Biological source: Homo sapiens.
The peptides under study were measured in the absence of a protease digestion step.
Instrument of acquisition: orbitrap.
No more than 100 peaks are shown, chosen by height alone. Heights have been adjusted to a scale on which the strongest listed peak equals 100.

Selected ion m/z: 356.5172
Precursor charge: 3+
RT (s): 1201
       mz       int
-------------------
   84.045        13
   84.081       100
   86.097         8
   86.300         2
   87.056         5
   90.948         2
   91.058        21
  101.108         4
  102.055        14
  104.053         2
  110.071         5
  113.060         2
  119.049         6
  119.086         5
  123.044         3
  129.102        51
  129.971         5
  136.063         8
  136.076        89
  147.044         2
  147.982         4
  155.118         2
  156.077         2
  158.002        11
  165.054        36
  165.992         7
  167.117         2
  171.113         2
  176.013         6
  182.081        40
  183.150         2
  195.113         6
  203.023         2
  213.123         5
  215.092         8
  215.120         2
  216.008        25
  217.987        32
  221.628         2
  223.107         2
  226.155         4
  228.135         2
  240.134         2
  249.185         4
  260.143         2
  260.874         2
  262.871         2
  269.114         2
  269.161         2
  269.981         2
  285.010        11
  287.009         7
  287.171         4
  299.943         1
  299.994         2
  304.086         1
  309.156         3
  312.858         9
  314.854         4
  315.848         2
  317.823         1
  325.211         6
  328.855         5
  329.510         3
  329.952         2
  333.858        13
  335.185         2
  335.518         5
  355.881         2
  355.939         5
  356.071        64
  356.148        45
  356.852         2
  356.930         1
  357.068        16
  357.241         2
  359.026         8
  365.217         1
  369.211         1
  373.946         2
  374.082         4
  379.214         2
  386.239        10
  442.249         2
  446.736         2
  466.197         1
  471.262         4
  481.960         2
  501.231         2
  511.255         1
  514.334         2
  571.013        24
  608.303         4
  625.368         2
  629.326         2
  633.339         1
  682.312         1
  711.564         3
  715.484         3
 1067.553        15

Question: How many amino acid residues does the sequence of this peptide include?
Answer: 9 residues in total.

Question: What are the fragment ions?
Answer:
mz,ion
84.045,E-18 immonium
84.081,K-17 immonium
87.056,N immonium
101.108,a1
102.055,E immonium
136.076,Y immonium
182.081,y1
269.161,b3-18
287.171,b3
369.211,b4-17
379.214,b7^2+
386.239,b4
501.231,int. KNEE
514.334,b5

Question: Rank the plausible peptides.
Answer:
1. KSAVKNEEY (near certain, 99%)

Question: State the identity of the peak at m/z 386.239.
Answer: You are looking at b4 at m/z 386.239, which corresponds to the first 4 residues (KSAV), charge 1+.

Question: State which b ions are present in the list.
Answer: b3, b4, b5 and b7.